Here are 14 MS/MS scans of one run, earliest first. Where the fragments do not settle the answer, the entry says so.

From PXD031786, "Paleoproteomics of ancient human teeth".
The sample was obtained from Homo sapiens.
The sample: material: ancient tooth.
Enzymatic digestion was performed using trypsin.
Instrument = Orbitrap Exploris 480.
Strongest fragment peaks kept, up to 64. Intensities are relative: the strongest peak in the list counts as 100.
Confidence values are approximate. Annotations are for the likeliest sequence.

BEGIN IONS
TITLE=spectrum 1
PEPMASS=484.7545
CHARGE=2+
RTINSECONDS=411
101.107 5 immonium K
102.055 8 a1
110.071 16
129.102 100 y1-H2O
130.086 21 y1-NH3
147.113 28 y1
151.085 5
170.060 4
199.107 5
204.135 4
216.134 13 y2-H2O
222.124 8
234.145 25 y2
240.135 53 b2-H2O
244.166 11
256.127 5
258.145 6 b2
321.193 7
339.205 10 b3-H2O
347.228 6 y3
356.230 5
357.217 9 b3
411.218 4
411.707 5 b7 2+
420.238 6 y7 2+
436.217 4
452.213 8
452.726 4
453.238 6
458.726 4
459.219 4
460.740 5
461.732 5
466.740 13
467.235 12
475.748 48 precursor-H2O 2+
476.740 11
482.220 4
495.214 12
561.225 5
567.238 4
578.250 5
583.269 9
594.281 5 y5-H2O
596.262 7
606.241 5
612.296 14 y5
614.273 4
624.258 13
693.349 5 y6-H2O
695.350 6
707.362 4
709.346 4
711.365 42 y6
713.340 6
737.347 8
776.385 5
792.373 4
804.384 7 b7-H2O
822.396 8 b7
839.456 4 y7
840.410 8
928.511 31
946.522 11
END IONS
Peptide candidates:
1) EKVNELSK with a sodium ion in place of a proton (+21.982 Da) (unlocalised): probable

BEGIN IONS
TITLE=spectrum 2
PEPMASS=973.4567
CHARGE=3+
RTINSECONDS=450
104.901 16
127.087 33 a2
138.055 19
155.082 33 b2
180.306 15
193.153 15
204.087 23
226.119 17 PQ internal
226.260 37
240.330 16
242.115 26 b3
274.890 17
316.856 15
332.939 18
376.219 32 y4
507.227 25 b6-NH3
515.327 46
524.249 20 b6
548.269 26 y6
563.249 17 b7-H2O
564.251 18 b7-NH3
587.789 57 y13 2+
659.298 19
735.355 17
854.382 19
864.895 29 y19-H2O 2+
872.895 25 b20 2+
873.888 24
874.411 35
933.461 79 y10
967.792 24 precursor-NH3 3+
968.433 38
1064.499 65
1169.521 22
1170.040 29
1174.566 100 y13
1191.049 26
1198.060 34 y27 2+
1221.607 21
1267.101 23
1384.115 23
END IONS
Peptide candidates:
1) GPSGPQGP(ox)GGPP(ox)GPKGNSGEP(ox)GAP(ox)GSKGDTGAK: outside chance

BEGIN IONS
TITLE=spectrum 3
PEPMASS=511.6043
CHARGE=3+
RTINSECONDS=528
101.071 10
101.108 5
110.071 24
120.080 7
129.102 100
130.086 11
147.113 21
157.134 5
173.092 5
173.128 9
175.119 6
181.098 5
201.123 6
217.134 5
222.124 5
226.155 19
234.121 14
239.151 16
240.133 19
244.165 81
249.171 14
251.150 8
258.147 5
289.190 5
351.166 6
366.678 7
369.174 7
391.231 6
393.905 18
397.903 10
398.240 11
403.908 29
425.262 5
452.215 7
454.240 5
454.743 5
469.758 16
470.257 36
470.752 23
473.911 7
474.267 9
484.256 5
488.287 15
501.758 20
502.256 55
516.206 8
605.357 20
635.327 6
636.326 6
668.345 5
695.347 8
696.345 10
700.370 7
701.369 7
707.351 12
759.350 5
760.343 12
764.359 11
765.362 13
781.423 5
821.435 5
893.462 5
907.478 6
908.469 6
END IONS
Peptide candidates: no reliable match

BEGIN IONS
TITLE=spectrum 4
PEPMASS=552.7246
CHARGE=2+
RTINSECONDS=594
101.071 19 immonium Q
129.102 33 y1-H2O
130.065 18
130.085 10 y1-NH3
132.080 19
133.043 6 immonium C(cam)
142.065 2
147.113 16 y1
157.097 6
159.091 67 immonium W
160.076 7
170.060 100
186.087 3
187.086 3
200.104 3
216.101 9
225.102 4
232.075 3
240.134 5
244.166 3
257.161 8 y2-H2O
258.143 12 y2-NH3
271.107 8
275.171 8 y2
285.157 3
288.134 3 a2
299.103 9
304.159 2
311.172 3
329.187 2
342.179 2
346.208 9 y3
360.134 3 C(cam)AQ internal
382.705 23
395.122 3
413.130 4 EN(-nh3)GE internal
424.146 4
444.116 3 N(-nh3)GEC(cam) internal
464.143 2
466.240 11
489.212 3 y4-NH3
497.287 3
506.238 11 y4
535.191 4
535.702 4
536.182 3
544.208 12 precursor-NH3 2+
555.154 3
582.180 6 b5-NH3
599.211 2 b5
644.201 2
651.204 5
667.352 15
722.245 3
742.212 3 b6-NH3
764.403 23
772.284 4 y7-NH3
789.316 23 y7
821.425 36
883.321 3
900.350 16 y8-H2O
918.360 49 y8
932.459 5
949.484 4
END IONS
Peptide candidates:
1) WEN(-nh3)GEC(cam)AQK: favoured

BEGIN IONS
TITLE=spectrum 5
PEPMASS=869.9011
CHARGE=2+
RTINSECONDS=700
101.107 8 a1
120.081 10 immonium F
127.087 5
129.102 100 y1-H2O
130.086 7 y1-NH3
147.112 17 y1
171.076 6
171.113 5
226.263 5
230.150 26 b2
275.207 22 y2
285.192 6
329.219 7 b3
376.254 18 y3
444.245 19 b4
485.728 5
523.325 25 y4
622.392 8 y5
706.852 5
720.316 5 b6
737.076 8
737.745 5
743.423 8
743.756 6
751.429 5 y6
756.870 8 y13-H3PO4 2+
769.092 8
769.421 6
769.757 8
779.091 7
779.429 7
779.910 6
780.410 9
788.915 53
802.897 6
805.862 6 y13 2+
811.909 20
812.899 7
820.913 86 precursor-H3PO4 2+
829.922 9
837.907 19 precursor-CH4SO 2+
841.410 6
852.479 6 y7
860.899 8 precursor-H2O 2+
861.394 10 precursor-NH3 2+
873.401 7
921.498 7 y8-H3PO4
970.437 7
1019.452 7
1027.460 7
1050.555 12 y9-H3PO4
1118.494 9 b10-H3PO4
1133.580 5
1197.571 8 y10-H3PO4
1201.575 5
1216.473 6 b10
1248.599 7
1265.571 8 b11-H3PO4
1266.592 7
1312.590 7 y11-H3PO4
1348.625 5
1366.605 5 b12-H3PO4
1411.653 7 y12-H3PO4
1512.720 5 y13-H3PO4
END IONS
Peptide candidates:
1) KTVDM(ox)ES(ph)TEVFTKK: probable

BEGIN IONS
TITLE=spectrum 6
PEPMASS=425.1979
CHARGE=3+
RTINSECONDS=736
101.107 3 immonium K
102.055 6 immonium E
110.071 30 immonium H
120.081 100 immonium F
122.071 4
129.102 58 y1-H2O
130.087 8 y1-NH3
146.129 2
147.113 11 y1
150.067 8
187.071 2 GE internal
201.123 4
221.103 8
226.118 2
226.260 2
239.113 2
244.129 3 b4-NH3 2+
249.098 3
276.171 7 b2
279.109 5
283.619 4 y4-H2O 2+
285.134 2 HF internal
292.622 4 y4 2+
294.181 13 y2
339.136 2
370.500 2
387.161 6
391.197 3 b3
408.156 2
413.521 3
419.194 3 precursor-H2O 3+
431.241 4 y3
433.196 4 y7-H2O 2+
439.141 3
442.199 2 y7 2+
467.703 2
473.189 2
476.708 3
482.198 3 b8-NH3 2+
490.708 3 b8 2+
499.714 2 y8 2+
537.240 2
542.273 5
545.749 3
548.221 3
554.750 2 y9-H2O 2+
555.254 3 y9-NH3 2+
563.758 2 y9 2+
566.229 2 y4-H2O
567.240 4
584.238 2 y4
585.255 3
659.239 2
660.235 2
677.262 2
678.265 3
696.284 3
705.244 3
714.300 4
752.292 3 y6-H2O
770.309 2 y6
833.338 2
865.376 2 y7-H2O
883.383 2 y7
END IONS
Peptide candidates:
1) FKDLGEEHFK and an aluminium ion in place of three protons (+23.958 Da), position not fixed by the fragments: probable

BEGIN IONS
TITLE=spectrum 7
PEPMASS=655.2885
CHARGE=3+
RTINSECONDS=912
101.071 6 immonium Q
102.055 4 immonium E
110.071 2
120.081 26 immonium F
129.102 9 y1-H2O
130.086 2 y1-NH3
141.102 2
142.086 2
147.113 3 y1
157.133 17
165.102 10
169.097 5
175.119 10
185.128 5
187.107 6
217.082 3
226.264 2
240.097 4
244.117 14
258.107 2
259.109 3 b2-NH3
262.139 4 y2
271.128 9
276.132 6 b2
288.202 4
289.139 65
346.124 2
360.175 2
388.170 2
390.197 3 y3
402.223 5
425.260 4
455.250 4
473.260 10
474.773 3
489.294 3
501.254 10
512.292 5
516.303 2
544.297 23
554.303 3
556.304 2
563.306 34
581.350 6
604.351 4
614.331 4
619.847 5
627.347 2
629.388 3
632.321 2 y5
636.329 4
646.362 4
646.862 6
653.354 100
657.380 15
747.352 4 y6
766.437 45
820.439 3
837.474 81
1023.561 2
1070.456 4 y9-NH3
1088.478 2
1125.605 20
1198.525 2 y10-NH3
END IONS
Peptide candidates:
1) FQSEEQQQTE(-h2o)DELQDK: outside chance
2) FQSEEQQQT(-h2o)EDELQDK: outside chance

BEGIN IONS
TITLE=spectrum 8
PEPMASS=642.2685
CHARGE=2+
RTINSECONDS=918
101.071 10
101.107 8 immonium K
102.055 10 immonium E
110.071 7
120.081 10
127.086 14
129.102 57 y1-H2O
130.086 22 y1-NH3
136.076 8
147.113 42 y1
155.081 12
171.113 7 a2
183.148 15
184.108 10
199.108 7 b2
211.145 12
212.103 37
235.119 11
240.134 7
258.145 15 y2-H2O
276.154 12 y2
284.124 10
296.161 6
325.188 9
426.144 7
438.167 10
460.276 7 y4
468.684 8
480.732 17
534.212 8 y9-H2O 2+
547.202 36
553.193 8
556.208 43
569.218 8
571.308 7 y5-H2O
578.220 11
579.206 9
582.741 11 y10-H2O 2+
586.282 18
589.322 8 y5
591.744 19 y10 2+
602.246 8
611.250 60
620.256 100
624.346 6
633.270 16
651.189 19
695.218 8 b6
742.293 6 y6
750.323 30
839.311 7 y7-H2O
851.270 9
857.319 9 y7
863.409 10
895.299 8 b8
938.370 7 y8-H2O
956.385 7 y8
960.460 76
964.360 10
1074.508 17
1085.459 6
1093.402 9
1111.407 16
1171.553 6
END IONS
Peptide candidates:
1) TPEVDDEALEK with a calcium ion in place of two protons (+37.947 Da); the site is not settled: probable

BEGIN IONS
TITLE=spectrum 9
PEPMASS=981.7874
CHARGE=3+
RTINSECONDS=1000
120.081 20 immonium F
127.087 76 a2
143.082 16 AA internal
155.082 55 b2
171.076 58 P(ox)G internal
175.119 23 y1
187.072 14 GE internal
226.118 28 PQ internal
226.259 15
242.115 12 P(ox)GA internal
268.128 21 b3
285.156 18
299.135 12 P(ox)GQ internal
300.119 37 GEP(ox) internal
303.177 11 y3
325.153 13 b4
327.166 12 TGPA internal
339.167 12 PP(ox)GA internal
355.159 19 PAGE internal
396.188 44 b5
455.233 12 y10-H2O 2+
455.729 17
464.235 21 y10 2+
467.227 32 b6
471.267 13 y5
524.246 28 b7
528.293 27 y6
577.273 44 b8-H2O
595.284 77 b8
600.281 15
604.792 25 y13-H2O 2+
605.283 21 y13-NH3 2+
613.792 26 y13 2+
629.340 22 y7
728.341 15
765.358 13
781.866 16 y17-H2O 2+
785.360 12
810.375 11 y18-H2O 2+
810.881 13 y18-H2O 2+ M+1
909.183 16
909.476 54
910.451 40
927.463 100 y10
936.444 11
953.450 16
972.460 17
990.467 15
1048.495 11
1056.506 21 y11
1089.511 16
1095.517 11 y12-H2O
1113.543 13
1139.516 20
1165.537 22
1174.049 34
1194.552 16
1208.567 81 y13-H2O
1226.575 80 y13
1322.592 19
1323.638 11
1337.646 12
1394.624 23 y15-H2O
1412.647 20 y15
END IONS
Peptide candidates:
1) GPP(ox)GAAGAPGPQGFQGPAGEP(ox)GEP(ox)GQTGPAGAR: favoured
2) GP(ox)PGAAGAPGPQGFQGPAGEP(ox)GEP(ox)GQTGPAGAR: outside chance

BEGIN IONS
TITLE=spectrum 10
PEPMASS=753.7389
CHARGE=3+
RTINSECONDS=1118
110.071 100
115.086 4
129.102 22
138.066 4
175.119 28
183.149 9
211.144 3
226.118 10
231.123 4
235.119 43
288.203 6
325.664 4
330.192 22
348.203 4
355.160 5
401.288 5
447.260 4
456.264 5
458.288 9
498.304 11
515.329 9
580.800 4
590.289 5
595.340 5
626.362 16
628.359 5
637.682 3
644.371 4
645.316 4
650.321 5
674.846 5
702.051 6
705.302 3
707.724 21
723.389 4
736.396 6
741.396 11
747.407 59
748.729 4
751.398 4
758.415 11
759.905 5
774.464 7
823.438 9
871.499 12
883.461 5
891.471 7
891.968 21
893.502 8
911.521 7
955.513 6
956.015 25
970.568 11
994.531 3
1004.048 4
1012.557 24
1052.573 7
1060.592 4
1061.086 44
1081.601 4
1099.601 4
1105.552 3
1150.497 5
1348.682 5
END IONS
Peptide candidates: no peptide assigned

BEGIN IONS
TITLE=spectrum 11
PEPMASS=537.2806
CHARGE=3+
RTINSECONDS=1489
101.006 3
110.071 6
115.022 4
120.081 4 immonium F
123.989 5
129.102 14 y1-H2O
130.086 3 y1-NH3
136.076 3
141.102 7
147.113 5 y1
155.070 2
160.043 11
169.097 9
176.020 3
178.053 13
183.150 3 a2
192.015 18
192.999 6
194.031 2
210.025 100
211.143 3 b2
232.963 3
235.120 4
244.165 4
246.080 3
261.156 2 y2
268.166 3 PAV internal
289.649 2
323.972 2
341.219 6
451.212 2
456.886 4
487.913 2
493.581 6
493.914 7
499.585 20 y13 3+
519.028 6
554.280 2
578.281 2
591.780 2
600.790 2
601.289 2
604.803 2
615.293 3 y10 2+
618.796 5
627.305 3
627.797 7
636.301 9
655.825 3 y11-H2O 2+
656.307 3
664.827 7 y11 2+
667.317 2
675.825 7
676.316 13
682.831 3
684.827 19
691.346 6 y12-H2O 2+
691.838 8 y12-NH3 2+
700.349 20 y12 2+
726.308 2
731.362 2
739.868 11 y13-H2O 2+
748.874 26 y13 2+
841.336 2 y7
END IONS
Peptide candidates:
1) IPAVFKIDALNENK plus a calcium ion in place of two protons (+37.947 Da), site not determined: probable

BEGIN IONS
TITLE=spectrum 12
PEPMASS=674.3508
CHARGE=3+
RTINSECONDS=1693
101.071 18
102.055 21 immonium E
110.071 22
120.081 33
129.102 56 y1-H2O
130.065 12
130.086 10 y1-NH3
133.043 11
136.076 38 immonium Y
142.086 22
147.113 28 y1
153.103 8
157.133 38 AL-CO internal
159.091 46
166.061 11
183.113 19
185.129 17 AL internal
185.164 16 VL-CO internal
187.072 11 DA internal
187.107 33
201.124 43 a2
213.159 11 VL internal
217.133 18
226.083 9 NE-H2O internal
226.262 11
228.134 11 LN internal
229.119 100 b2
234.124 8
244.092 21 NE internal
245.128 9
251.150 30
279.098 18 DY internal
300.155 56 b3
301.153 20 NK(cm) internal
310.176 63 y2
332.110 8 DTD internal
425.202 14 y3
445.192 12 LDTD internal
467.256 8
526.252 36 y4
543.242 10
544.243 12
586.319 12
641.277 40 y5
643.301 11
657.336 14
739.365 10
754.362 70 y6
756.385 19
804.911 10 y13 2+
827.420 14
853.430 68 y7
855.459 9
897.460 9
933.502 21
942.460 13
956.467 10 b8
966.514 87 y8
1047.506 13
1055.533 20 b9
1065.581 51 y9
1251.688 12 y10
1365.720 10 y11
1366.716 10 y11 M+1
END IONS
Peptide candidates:
1) IDALNENK(cm)VLVLDTDYK: favoured

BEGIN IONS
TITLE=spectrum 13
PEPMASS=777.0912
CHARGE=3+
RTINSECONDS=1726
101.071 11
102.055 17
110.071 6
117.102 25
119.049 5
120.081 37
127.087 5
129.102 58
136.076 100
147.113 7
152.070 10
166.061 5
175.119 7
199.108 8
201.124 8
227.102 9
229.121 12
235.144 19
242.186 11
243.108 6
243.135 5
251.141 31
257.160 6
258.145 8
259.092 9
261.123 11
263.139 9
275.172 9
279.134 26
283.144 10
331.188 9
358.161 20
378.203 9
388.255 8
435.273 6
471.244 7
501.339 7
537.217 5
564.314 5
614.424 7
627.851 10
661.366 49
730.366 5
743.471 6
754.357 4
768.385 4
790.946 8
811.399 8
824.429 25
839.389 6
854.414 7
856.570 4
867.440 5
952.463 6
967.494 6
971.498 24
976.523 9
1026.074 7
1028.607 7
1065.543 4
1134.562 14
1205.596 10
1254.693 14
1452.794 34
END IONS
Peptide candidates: unassigned

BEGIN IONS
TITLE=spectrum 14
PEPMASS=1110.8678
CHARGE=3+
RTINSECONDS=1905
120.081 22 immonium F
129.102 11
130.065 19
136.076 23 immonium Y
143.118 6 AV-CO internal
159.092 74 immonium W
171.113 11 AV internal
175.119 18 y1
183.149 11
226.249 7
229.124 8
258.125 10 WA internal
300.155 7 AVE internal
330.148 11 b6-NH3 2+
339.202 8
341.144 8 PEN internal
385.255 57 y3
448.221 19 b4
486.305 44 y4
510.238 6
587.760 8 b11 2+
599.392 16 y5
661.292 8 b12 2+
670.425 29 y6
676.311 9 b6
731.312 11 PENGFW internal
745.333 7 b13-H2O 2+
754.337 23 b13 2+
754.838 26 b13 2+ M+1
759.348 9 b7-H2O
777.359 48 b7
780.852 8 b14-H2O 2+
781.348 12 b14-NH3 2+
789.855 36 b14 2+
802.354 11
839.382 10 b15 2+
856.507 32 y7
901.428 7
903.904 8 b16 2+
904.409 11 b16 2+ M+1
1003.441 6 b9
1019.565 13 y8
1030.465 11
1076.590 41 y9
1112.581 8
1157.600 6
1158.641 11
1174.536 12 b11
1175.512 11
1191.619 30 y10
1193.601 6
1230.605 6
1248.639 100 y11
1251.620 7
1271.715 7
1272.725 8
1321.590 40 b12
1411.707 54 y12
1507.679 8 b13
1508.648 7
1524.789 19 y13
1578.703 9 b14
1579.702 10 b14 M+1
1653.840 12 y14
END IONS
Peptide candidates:
1) KGFDPMTPENGFWAVELYGN(deam)GYWALTPLR: secure